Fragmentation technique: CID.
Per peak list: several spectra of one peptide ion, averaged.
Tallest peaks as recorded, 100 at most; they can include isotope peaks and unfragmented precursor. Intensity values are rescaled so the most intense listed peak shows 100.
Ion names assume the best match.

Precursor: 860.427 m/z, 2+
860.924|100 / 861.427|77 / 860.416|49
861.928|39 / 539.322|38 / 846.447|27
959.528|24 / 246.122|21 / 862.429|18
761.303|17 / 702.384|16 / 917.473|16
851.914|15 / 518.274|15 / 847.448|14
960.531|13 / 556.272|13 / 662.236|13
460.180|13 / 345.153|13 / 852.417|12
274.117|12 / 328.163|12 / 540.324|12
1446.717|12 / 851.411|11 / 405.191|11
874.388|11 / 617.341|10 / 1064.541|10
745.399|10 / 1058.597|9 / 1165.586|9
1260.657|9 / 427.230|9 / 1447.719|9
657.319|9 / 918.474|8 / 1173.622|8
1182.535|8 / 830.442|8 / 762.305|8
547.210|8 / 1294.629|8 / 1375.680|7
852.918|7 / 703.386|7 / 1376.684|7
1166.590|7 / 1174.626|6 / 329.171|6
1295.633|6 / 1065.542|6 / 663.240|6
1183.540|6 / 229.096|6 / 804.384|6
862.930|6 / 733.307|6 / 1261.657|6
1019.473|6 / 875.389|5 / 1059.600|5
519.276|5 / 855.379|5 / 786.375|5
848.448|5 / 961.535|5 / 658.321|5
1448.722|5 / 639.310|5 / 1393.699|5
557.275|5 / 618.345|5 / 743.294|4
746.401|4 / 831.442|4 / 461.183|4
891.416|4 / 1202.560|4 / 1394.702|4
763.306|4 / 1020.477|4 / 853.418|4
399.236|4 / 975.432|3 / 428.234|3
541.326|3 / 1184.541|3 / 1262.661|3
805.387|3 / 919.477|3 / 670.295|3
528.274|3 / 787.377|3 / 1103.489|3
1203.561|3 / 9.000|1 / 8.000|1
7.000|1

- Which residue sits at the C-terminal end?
  Lysine, i.e. K.

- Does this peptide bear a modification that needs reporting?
  Yes, the peptide has carbamidomethylation on C1.

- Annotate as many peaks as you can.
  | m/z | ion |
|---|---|
| 246.122 | a2 |
| 274.117 | b2 |
| 345.153 | b3 |
| 405.191 | y3 |
| 460.180 | b4 |
| 461.183 | b4 M+1 |
| 518.274 | y4 |
| 519.276 | y4 M+1 |
| 547.210 | b5 |
| 617.341 | y5 |
| 618.345 | y5 M+1 |
| 662.236 | b6 |
| 663.240 | b6 M+1 |
| 733.307 | a7 |
| 743.294 | b7-H2O |
| 745.399 | y6 |
| 746.401 | y6 M+1 |
| 761.303 | b7 |
| 762.305 | b7 M+1 |
| 763.306 | b7 M+2 |
| 846.447 | y7 |
| 847.448 | y7 M+1 |
| 848.448 | y7 M+2 |
| 851.411 | prec-H2O^2 |
| 851.914 | prec-H2O^2 M+1 |
| 852.417 | prec-H2O^2 M+2 |
| 852.918 | prec-H2O^2 M+3 |
| 860.416 | prec^2 |
| 860.924 | prec^2 M+1 |
| 861.427 | prec^2 M+2 |
| 861.928 | prec^2 M+3 |
| 874.388 | b8 |
| 875.389 | b8 M+1 |
| 959.528 | y8 |
| 960.531 | y8 M+1 |
| 961.535 | y8 M+2 |
| 975.432 | b9 |
| 1058.597 | y9 |
| 1059.600 | y9 M+1 |
| 1103.489 | b10 |
| 1173.622 | y10 |
| 1174.626 | y10 M+1 |
| 1202.560 | b11 |
| 1203.561 | b11 M+1 |
| 1260.657 | y11 |
| 1261.657 | y11 M+1 |
| 1262.661 | y11 M+2 |
| 1375.680 | y12 |
| 1376.684 | y12 M+1 |
| 1446.717 | y13 |
| 1447.719 | y13 M+1 |
| 1448.722 | y13 M+2 |

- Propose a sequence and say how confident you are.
  C(+57.02)IADSDVITQVIEEK (0.99)